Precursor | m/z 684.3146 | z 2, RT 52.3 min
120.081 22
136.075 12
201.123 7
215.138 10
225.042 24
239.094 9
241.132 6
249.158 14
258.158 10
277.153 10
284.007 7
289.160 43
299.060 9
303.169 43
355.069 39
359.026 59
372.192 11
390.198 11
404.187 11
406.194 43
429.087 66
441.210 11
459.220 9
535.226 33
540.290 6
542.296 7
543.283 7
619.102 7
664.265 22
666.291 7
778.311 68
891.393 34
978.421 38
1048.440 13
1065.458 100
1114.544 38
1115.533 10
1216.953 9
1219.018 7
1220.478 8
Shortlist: {"[Acetyl]-FISSLNEMDNR": "99%"}
PTMs: acetylation on the N-terminus
Chemical formula: C57H90N16O21S
Precursor mass error: -3.0 ppm
Bond coverage: 8 of 10
Taxon: Homo sapiens
Precursor neutral mass: 1366.615 Da
Order not fixed by the main ion series: F1-I2, N10-R11
Assignments:
120.081: imm F
201.123: internal-IS
289.160: y2
303.169: b2
372.192: b3-H2O
390.198: b3
404.187: y3
459.220: b4-H2O
535.226: y4
664.265: y5
778.311: y6
891.393: y7
978.421: y8
1048.440: y9-NH3
1065.458: y9

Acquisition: Source organism: Homo sapiens. The peptides result from digestion with trypsin. MS2 fragmentation method: HCD.